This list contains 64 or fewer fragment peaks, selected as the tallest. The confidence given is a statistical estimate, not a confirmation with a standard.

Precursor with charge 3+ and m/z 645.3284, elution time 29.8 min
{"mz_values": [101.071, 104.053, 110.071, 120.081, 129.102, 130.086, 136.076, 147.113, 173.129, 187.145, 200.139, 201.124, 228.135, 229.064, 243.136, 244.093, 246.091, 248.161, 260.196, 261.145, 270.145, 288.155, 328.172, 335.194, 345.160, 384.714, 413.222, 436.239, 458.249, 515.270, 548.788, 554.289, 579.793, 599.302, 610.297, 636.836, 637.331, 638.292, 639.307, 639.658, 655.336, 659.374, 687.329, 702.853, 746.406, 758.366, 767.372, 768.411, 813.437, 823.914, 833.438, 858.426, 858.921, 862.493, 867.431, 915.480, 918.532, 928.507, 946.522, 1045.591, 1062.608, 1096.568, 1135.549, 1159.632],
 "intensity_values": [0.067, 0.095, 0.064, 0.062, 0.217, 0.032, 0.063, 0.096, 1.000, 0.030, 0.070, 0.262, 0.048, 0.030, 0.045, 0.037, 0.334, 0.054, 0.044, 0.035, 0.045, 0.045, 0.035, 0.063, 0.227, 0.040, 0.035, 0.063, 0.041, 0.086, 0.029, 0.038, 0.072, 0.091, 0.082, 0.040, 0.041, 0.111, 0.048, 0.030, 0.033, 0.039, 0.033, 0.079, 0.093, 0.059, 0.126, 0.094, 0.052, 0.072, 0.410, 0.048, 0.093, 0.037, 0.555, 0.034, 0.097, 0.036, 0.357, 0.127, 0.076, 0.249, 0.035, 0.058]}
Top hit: TVSLEGNHPWTIYTSTK (confident, 99%)
Chemical formula: C87H132N22O28; Theoretical neutral mass: 1932.9581 Da; Mass error: +2.7 ppm; Share of listed intensity explained: 52%; Cleavages seen: 11 of 16; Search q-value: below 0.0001; Source protein: histidine kinase (Celly_3115, F0RDX7); Measured neutral mass: 1932.963 Da; Order taken from the database: T1-V2, G6-H8, P9-W10, T11-I12
Labelled peaks: 147.113 y(1) | 248.161 y(2) | 335.194 y(3) | 436.239 y(4) | 599.302 y(5) | 813.437 y(7) | 1096.568 y(9) | 548.788 y(9)++ | 702.853 y(12)++ | 767.372 y(13)++ | 823.914 y(14)++ | 867.431 y(15)++ | 201.124 b(2) | 288.155 b(3) | 129.102 y(1)-H2O | 130.086 y(1)-NH3 | 758.366 y(13)-H2O++ | 858.426 y(15)-H2O++ | 858.921 y(15)-NH3++ | 270.145 b(3)-H2O | 173.129 a(2) | 639.658 p-NH3+++ | 243.136 int LE | 110.071 Imm-H | 136.076 Imm-Y
Probable second peptide in the scan: MNVLSSNGLDIK/2 at m/z 645.84, with 246.091 b(2) | 260.196 y(2) | 345.160 b(3) | 659.374 y(6) | 746.406 y(7) | 833.438 y(8) | 946.522 y(9) | 1045.591 y(10) | 1159.632 y(11)

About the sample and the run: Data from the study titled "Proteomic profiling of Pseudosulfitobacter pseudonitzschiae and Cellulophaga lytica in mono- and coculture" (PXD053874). The study covers Cellulophaga lytica and Pseudosulfitobacter pseudonitzschiae. The sample: material: cells from agar colonies; medium: RMAR agar (1.2% agar). Cleavage enzyme: trypsin. MS2 spectra: HCD, acquired on Orbitrap Exploris 480.